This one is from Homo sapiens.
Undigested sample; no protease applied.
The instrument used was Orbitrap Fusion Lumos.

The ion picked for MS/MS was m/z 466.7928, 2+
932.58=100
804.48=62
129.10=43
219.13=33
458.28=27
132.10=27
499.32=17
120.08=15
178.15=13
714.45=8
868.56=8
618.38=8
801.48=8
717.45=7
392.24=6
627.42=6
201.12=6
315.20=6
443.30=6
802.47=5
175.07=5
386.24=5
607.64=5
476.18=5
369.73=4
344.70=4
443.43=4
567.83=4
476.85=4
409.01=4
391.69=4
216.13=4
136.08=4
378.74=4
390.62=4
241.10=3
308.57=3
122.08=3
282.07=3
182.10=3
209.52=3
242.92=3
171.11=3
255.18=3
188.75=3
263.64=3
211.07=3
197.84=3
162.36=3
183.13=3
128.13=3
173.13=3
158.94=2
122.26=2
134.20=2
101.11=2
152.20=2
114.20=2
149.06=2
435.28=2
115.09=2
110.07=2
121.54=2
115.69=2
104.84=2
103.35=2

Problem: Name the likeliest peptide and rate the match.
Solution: KSVKALSSL
ID confidence: 99%

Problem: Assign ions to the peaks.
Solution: a1+ at 101.11, y1+ at 132.10, y2-H2O+ at 201.12, b2+ at 216.13, y2+ at 219.13, b3+ at 315.20, int(SVKA) at 386.24, b8-H2O++ at 392.24, b4+ at 443.30, parent-NH3++ at 458.28, y6+ at 618.38, b6+ at 627.42, b7+ at 714.45, y7+ at 717.45, b8+ at 801.48, y8+ at 804.48, parent+ at 932.58

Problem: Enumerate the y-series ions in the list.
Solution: y1, y2, y6, y7 and y8.